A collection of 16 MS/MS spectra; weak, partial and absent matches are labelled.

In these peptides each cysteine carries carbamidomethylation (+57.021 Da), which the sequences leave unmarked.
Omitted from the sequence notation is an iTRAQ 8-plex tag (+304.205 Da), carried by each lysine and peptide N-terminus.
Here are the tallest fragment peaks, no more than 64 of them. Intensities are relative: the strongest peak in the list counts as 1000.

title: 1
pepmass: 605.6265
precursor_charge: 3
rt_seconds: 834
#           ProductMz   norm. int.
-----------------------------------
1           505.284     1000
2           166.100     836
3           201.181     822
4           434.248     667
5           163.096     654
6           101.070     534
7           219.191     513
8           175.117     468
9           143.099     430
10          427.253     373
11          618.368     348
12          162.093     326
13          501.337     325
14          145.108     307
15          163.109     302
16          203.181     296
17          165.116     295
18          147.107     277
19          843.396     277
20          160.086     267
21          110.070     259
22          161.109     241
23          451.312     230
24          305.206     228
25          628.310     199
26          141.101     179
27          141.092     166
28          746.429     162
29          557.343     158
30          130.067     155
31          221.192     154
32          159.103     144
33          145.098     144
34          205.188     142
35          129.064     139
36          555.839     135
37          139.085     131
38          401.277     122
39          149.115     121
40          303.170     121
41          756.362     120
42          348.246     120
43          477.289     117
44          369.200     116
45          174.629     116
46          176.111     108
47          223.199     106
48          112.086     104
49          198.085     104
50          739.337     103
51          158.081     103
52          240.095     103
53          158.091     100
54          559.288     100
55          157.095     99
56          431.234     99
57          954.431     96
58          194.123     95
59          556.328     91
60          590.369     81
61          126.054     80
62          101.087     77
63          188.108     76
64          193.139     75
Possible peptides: {"EALQQSQS[+79.9663]QQQR": "95%"}
Mods: phosphorylation on S8; Monoisotopic mass: 1813.8627 Da
Assignments: 505.284 = b2, 434.248 = b1, 101.070 = immonium Q, 175.117 = y1, 618.368 = b3, 843.396 = y7-H3PO4, 628.310 = y5-H3PO4, 746.429 = b4, 303.170 = y2, 756.362 = y6-H3PO4, 477.289 = a2, 112.086 = immonium R-NH3, 158.091 = y1-NH3, 559.288 = y4, 431.234 = y3, 590.369 = a3

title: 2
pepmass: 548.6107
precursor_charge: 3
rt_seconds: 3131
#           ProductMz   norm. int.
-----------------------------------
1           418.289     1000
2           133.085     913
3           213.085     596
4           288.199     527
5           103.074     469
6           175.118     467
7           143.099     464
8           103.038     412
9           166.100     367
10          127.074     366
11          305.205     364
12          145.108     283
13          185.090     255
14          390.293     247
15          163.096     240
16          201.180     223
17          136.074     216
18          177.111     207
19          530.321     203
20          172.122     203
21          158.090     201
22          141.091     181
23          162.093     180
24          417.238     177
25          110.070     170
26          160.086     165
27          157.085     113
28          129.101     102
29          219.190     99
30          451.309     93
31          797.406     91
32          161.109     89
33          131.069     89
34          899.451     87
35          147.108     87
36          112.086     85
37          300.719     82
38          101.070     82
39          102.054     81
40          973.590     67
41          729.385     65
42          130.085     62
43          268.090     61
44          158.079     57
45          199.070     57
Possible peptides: {"IPDT[+79.9663]SSELELR": "35%", "IPDTS[+79.9663]SELELR": "30%", "IPDTSS[+79.9663]ELELR": "30%"}
Too few site-determining ions to place the modification firmly.
Assignments, taking the likeliest candidate: 418.289 = b1, 288.199 = y2, 175.118 = y1, 305.205 = intact tag, 390.293 = a1, 530.321 = y4, 158.090 = y1-NH3, 417.238 = y3, 112.086 = immonium R-NH3, 102.054 = immonium E

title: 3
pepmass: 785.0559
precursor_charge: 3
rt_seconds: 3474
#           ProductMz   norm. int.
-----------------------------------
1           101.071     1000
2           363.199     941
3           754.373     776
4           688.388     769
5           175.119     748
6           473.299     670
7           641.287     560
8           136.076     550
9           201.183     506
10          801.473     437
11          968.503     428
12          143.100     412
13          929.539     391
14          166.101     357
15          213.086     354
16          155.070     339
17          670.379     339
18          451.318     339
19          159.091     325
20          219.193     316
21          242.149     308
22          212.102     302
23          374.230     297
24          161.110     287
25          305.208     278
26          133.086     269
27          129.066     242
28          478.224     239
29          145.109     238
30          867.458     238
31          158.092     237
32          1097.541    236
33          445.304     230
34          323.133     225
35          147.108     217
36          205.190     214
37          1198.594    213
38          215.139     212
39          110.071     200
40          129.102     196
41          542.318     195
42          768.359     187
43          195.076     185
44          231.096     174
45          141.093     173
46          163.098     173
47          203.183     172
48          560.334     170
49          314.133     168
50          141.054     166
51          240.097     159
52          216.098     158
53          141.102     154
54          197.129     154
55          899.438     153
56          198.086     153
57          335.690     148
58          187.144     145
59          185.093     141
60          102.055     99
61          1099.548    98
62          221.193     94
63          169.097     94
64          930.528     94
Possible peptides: {"S[+79.9663]VSQLQQTETLIYDSTR": "90%", "SVS[+79.9663]QLQQTETLIYDSTR": "5%"}
Too few site-determining ions to place the modification firmly.
Mods: phosphorylation on S1; Monoisotopic mass: 2352.1517 Da
Assignments, taking the likeliest candidate: 101.071 = immonium Q, 363.199 = y3, 754.373 = y6, 688.388 = b4-H3PO4, 175.119 = y1, 473.299 = b2-H3PO4, 641.287 = y5, 136.076 = immonium Y, 801.473 = b5-H3PO4, 968.503 = y8, 929.539 = b6-H3PO4, 213.086 = int. TE-H2O, 242.149 = int. QL, 478.224 = y4, 867.458 = y7, 158.092 = y1-NH3, 1097.541 = y9, 1198.594 = y10, 215.139 = int. TL, 768.359 = b4-H2O, 231.096 = int. TE, 560.334 = b3-H3PO4, 216.098 = int. SQ, 197.129 = int. TL-H2O, 198.086 = int. SQ-H2O, 187.144 = int. TL-CO, 102.055 = immonium E

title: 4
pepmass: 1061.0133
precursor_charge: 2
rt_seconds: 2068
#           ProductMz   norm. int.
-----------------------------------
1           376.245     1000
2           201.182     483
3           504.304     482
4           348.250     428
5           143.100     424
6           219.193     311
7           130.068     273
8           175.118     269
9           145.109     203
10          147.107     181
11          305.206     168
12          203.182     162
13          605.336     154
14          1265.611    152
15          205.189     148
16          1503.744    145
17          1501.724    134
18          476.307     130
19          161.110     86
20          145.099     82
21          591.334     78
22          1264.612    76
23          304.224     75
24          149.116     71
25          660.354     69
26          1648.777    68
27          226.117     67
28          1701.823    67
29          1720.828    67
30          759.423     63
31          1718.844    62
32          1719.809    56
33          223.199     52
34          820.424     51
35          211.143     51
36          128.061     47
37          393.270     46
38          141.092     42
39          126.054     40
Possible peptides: {"AQSS[+79.9663]VGSSNVNTGPLYR": "90%"}
Mods: phosphorylation on S4; Monoisotopic mass: 2120.0206 Da; From protein: Eukaryotic translation initiation factor 4G1, isoform B (eIF4G1, A8DZ29); Residues: 1512-1528
Assignments: 376.245 = b1, 504.304 = b2, 348.250 = a1, 175.118 = y1, 605.336 = y5, 476.307 = a2, 591.334 = b3, 1264.612 = y12, 660.354 = b4-H3PO4, 759.423 = b5-H3PO4, 820.424 = y7, 211.143 = int. PL

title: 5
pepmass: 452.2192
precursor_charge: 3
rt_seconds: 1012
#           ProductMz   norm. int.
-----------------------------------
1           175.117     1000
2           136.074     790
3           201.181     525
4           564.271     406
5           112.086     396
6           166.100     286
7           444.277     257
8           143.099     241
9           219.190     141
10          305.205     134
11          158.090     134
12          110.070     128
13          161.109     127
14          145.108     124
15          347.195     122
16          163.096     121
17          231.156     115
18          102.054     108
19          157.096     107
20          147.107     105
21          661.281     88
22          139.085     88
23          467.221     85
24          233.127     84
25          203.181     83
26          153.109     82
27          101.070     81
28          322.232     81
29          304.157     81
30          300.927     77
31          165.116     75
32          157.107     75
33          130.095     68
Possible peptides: {"RYS[+79.9663]PYER": "95%"}
Mods: phosphorylation on S3; Monoisotopic mass: 1353.6385 Da; From protein: Heat shock protein 27 (Hsp27, P02518); Residues: 56-62
Assignments: 175.117 = y1, 136.074 = immonium Y, 564.271 = y4, 112.086 = immonium R-NH3, 158.090 = y1-NH3, 347.195 = b3-H3PO4^2, 231.156 = b1^2, 102.054 = immonium E, 467.221 = y3, 304.157 = y2, 157.107 = y1-H2O

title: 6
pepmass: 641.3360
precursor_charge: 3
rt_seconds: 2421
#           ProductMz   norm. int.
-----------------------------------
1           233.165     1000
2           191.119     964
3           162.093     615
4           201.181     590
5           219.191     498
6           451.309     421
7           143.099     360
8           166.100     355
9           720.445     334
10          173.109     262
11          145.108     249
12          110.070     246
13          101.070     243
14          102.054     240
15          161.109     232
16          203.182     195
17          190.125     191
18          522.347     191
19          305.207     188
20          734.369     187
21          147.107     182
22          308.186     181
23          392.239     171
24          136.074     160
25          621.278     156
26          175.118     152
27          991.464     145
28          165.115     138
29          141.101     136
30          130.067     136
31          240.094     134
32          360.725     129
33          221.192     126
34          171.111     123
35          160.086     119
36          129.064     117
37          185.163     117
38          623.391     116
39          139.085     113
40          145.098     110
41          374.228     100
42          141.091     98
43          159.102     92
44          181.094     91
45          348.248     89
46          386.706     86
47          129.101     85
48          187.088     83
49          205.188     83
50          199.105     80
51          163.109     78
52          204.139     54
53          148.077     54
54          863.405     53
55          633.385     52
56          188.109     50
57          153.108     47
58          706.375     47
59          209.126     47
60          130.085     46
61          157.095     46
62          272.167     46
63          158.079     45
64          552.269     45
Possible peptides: {"SCS[+79.9663]LEQLPTAK": "90%"}
Mods: phosphorylation on S3; Monoisotopic mass: 1920.9841 Da
Assignments: 451.309 = y1, 720.445 = y4, 101.070 = immonium Q, 102.054 = immonium E, 522.347 = y2, 305.207 = intact tag, 734.369 = b4-H3PO4, 392.239 = b1, 621.278 = b3-H3PO4, 991.464 = b6-H3PO4, 360.725 = y4^2, 623.391 = y3, 863.405 = b5-H3PO4, 552.269 = b2

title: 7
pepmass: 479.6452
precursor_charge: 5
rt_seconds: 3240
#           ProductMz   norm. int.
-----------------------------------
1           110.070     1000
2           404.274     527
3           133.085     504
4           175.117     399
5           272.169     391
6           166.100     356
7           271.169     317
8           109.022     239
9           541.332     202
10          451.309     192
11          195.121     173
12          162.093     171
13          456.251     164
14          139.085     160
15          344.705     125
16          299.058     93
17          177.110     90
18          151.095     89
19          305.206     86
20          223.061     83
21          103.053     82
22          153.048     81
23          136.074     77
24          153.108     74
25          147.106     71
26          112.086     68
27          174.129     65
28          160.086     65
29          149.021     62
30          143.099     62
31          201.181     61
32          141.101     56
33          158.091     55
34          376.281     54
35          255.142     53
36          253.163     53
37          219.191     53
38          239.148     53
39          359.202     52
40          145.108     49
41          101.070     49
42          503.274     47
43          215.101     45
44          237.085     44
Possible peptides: {"VHFVDGANFLRPNS[+79.9663]PSPR": "85%", "other": "15%"}
Mods: phosphorylation on S14; Monoisotopic mass: 2393.1948 Da; From protein: Multifunctional protein r (r, P05990); Residues: 1870-1887
Assignments: 110.070 = immonium H, 404.274 = b1, 175.117 = y1, 272.169 = y2, 271.169 = b2^2, 541.332 = b2, 456.251 = y4, 344.705 = b3^2, 112.086 = immonium R-NH3, 158.091 = y1-NH3, 376.281 = a1, 255.142 = y2-NH3, 359.202 = y3, 503.274 = y9-H3PO4^2, 215.101 = int. VD

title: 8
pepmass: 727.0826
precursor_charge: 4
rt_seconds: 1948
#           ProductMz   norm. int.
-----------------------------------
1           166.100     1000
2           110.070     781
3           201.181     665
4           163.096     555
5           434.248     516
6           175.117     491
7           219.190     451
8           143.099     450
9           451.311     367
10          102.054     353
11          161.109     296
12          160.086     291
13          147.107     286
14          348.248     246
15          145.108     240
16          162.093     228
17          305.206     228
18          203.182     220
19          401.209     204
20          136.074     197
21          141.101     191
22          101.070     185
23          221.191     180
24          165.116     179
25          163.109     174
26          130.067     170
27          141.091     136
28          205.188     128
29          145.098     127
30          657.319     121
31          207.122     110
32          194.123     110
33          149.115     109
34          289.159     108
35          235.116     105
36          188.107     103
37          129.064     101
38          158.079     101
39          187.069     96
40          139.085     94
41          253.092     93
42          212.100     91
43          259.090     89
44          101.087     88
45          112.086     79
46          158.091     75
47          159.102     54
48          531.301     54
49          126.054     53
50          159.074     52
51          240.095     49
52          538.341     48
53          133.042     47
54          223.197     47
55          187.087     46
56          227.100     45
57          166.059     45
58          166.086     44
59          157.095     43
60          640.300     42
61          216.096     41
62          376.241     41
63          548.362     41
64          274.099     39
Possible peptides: {"EPHDLIVREDS[+79.9663]EEEGEQQPER": "90%"}
Mods: phosphorylation on S11; Monoisotopic mass: 2904.3081 Da; From protein: Carnosine N-methyltransferase unmet (unmet, Q9I7X6); Residues: 410-430
Assignments: 110.070 = immonium H, 434.248 = b1, 175.117 = y1, 102.054 = immonium E, 305.206 = intact tag, 401.209 = y3, 101.070 = immonium Q, 657.319 = y5, 112.086 = immonium R-NH3, 158.091 = y1-NH3, 531.301 = b2, 640.300 = y5-NH3

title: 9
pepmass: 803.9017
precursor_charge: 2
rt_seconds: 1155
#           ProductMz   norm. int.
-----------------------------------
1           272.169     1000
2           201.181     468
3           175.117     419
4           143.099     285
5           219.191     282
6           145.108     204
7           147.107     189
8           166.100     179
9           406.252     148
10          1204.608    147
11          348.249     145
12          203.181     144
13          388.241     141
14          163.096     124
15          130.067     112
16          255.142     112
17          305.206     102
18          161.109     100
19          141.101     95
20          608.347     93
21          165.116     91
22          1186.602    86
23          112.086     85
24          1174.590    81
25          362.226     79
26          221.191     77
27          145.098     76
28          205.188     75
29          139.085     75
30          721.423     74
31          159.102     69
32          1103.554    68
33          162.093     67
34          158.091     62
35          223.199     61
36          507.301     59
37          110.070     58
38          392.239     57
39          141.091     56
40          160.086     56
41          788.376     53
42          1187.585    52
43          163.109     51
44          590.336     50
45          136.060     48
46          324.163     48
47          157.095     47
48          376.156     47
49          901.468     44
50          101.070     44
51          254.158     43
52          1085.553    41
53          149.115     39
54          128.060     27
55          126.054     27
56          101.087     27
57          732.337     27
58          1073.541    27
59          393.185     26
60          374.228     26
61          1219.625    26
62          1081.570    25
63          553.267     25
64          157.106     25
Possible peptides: {"TTTITTASSS[+79.9663]PR": "70%", "TTTIT[+79.9663]TASSSPR": "5%", "TTTITT[+79.9663]ASSSPR": "5%", "TTTITTAS[+79.9663]SSPR": "5%"}
Too few site-determining ions to place the modification firmly.
From protein: Ubiquitin carboxyl-terminal hydrolase MINDY-3 homolog (mindy3, Q9VWN5); Residues: 47-58
Assignments, taking the likeliest candidate: 272.169 = y2, 175.117 = y1, 406.252 = b1, 255.142 = y2-NH3, 305.206 = intact tag, 608.347 = b3, 112.086 = immonium R-NH3, 721.423 = b4, 1103.554 = y11-H3PO4, 158.091 = y1-NH3, 507.301 = b2, 788.376 = y8-H3PO4, 590.336 = b3-H2O, 901.468 = y9-H3PO4, 254.158 = y2-H2O, 157.106 = y1-H2O

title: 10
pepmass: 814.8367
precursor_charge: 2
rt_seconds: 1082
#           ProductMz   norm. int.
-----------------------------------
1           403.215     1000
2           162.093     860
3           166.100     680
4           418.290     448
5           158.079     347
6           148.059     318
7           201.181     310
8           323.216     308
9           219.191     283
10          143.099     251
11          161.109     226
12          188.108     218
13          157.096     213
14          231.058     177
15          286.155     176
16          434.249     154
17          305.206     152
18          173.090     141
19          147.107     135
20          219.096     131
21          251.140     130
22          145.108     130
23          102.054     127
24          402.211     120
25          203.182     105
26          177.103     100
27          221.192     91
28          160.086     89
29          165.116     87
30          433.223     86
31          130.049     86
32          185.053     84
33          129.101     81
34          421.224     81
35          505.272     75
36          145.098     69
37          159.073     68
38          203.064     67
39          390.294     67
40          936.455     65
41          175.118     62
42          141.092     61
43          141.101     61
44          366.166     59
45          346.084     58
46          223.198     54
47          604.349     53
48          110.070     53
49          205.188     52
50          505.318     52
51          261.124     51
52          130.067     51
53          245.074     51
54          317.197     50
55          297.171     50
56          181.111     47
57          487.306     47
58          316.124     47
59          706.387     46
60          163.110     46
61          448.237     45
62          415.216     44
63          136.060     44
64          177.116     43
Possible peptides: {"ISSNDDEDDDAE": "90%"}
Mods: only the fixed ones; Monoisotopic mass: 1627.6640 Da; From protein: Large ribosomal subunit protein eL22 (RpL22, P50887); Residues: 288-299
Assignments: 418.290 = b1, 148.059 = y1, 219.096 = y2, 102.054 = immonium E, 130.049 = y1-H2O, 390.294 = a1, 936.455 = b6

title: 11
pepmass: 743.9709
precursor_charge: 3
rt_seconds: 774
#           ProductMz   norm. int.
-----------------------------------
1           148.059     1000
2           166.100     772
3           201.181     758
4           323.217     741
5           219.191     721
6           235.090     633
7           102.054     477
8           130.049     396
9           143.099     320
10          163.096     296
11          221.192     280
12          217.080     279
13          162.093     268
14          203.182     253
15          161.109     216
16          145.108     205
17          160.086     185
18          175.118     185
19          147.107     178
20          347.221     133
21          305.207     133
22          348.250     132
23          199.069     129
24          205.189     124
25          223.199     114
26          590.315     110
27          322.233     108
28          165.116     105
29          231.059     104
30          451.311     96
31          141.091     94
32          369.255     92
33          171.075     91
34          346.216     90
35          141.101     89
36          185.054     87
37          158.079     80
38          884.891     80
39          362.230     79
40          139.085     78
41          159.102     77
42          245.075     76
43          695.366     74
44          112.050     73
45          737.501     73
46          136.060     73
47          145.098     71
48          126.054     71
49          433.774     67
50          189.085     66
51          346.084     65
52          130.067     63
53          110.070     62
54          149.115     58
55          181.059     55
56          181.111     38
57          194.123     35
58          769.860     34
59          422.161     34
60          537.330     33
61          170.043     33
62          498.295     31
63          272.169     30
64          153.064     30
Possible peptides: {"KEES[+79.9663]DEDDDDESE": "99%"}
Mods: phosphorylation on S4; Monoisotopic mass: 2228.8943 Da; From protein: High mobility group protein D (HmgD, Q05783); Residues: 100-112
Assignments: 148.059 = y1, 235.090 = y2, 102.054 = immonium E, 130.049 = y1-H2O, 217.080 = y2-H2O, 305.207 = intact tag, 590.315 = b5-H3PO4^2, 369.255 = b1^2, 884.891 = b10-H3PO4^2, 737.501 = b1, 433.774 = b2^2, 346.084 = int. DDD, 769.860 = b8-H3PO4^2, 498.295 = b3^2

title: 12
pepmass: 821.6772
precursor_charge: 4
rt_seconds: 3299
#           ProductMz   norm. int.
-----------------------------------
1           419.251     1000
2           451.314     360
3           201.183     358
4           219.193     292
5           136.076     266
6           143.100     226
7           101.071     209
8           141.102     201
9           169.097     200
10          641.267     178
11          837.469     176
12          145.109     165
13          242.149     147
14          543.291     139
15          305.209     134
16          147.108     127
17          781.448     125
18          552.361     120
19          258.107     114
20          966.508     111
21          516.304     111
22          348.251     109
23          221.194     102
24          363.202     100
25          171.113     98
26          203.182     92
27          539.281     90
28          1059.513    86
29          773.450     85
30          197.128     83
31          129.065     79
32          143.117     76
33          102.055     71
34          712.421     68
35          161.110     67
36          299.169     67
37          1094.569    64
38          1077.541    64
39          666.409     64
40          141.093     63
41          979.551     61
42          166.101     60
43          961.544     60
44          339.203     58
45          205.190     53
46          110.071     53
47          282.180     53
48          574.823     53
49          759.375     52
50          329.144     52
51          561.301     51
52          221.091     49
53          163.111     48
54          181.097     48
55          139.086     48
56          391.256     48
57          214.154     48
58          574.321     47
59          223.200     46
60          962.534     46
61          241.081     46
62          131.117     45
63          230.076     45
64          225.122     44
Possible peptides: {"NPPVS[+79.9663]PTPALGAEYGIQIQEGNNTK": "85%", "other": "15%"}
Mods: phosphorylation on S5; Monoisotopic mass: 3282.6747 Da; From protein: La-related protein Larp4B (Larp4B, Q9I7T7); Residues: 1202-1226
Assignments: 419.251 = b1, 451.314 = y1, 136.076 = immonium Y, 101.071 = immonium Q, 837.469 = y5, 242.149 = int. ALG, 305.209 = intact tag, 781.448 = b5-H3PO4, 552.361 = y2, 258.107 = int. GAE, 966.508 = y6, 516.304 = b2, 539.281 = y7-NH3^2, 1059.513 = b7-H2O, 102.055 = immonium E, 712.421 = b4, 299.169 = int. GIQ, 1094.569 = y7, 1077.541 = y7-NH3, 666.409 = y3, 979.551 = b7-H3PO4, 339.203 = int. PALG, 282.180 = int. PAL, 391.256 = a1

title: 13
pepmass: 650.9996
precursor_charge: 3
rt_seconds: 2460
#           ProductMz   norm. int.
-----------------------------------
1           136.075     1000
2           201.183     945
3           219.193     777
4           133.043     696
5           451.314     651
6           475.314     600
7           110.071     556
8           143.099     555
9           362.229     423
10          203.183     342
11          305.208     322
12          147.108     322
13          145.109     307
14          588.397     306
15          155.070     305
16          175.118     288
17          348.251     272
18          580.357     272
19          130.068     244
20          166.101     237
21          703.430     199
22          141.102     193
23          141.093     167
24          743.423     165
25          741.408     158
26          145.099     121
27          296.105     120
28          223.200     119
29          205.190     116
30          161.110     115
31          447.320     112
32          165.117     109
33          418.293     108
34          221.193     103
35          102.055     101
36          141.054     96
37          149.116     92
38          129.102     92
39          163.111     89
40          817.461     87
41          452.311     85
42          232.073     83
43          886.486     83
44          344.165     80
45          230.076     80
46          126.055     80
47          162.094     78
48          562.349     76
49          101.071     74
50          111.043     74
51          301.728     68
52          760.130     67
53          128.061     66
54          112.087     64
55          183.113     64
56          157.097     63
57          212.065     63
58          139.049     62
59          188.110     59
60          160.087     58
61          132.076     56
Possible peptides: {"GLLDNCACYEK": "99%"}
Mods: only the fixed ones; Monoisotopic mass: 1949.9800 Da
Assignments: 136.075 = immonium Y, 133.043 = immonium C(cam), 451.314 = y1, 475.314 = b2, 362.229 = b1, 305.208 = intact tag, 588.397 = b3, 580.357 = y2, 703.430 = b4, 743.423 = y3, 447.320 = a2, 102.055 = immonium E, 817.461 = b5, 562.349 = y2-H2O

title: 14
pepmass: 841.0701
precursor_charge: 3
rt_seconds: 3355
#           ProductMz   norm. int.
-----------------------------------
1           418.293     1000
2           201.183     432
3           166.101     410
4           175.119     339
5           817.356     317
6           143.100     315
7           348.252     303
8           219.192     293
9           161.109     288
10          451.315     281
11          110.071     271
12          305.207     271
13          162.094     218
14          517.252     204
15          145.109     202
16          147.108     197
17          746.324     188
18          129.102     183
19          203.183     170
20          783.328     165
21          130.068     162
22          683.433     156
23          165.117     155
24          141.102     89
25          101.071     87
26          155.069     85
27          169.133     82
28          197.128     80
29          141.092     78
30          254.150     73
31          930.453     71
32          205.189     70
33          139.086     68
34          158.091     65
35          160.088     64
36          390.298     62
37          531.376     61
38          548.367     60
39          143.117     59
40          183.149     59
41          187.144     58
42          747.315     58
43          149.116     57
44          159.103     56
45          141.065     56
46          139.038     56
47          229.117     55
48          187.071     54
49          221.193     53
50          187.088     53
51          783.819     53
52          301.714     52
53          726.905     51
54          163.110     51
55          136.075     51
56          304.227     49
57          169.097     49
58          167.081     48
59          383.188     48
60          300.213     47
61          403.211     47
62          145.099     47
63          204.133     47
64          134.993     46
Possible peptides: {"IPS[+79.9663]VPVGENADQLAGGDNPMR": "90%"}
Mods: phosphorylation on S3; Monoisotopic mass: 2520.1987 Da; From protein: GEO12017p1 (gdrd, Q9VUG4); Residues: 80-100
Assignments: 418.293 = b1, 175.119 = y1, 817.356 = y8, 517.252 = y4, 746.324 = y7, 683.433 = b4-H3PO4, 101.071 = immonium Q, 254.150 = int. PVG, 930.453 = y9, 158.091 = y1-NH3, 390.298 = a1, 403.211 = y3

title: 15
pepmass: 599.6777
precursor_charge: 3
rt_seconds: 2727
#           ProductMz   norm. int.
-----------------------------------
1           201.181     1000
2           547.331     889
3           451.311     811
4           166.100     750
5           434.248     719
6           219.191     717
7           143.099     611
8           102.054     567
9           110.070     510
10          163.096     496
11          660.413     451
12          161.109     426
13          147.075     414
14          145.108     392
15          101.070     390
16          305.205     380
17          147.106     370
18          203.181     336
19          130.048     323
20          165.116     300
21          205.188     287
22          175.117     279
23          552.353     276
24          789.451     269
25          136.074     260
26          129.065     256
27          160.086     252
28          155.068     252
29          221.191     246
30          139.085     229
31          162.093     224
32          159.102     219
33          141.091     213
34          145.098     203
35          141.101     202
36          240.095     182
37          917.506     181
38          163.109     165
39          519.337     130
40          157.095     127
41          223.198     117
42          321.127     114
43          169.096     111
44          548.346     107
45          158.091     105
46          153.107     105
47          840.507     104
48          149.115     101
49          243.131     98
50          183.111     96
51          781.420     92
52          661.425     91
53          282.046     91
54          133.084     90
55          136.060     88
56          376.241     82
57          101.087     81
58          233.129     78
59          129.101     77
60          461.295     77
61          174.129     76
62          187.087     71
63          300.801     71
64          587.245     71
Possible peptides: {"ELLEQVNDTK": "99%"}
Mods: only the fixed ones; Monoisotopic mass: 1796.0141 Da; From protein: Dihydroorotate dehydrogenase (quinone), mitochondrial (Dhod, P32748); Residues: 235-244
Assignments: 547.331 = b2, 451.311 = y1, 434.248 = b1, 102.054 = immonium E, 660.413 = b3, 101.070 = immonium Q, 305.205 = intact tag, 552.353 = y2, 789.451 = b4, 917.506 = b5, 519.337 = a2, 781.420 = y4

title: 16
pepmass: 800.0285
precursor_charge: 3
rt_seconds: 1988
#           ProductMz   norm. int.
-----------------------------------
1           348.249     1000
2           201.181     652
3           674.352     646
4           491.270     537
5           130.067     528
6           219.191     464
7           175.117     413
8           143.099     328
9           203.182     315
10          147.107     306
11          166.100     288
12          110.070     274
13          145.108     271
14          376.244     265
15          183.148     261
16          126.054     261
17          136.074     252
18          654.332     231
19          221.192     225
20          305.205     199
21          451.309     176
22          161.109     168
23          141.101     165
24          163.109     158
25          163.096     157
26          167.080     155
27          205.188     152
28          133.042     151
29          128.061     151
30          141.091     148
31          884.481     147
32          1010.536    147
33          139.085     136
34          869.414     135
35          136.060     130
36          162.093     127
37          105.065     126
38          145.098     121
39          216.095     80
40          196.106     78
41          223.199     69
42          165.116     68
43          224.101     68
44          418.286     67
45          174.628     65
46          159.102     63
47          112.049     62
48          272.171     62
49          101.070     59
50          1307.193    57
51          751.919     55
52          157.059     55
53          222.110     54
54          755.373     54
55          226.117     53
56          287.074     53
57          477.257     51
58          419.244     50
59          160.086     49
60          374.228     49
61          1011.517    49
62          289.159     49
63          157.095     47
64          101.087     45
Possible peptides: {"ADYTNSSSCGS[+79.9663]PIGNTNIR": "90%", "ADYTNS[+79.9663]SSCGSPIGNTNIR": "5%"}
Too few site-determining ions to place the modification firmly.
Mods: phosphorylation on S11; Monoisotopic mass: 2397.0575 Da; From protein: LD23158p (Dmel\CG2247, Q9VYW5); Residues: 473-491
Assignments, taking the likeliest candidate: 348.249 = a1, 674.352 = y6, 491.270 = b2, 175.117 = y1, 376.244 = b1, 136.074 = immonium Y, 654.332 = b3, 133.042 = immonium C(cam), 884.481 = y8, 1010.536 = y10-H3PO4, 869.414 = b5, 755.373 = b4, 477.257 = y9-H3PO4^2

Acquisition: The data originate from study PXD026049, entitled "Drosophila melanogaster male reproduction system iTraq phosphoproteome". The sample was taken from Drosophila melanogaster. Male reproductive systems (testis, accessory gland, ejaculatory duct and bulb) dissected; proteins extracted, digested, iTRAQ-labelled, phosphopeptides enriched with TiO2; LC-MS/MS on Q Exactive HF. The sample: material: male reproductive system (testis, accessory gland, ejaculatory duct, ejaculatory bulb); extract: TiO2 phosphopeptide enrichment; mixed conditions: Wolbachia wMel-infected and uninfected males, 3 replicates each. Protein digestion was performed with trypsin. Instrument: Q Exactive HF (fragmentation by HCD).